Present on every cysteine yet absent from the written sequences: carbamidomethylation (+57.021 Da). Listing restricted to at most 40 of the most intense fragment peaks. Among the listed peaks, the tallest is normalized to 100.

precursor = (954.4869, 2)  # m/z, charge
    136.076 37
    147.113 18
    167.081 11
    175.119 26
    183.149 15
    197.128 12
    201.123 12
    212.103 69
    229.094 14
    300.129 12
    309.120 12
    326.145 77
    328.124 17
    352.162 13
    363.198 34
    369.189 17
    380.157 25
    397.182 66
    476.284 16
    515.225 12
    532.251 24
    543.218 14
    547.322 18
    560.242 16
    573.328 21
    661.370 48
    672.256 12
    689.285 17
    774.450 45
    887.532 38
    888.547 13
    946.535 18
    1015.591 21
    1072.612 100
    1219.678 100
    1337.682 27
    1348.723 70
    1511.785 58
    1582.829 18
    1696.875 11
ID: PNNAYEFGQIINALSTR [firm, 98%]
PTMs: none | Precursor error: +2.9 ppm | Share of listed intensity explained: 85% | Taxon: Homo sapiens | Order not shown by the fragments: P1-N2, S15-T16
Ion assignments: Y immonium at 136.08, y1 at 175.12, int(LS) at 201.12, b2 at 212.10, int(NN) at 229.09, int(NNA) at 300.13, b3-NH3 at 309.12, b3 at 326.15, y3 at 363.20, a4 at 369.19, b4-NH3 at 380.16, b4 at 397.18, y4 at 476.28, a5 at 532.25, b5-NH3 at 543.22, y5 at 547.32, b5 at 560.24, y6 at 661.37, b6-NH3 at 672.26, b6 at 689.29, y7 at 774.45, y8 at 887.53, y9 at 1015.59, y10 at 1072.61, y11 at 1219.68, y12 at 1348.72, y13 at 1511.79, y14 at 1582.83, y15 at 1696.88

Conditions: Source organism: Homo sapiens. The sample: material: cell line; strain: OVKATE. The sample was digested using trypsin. Which fragmentation method? HCD.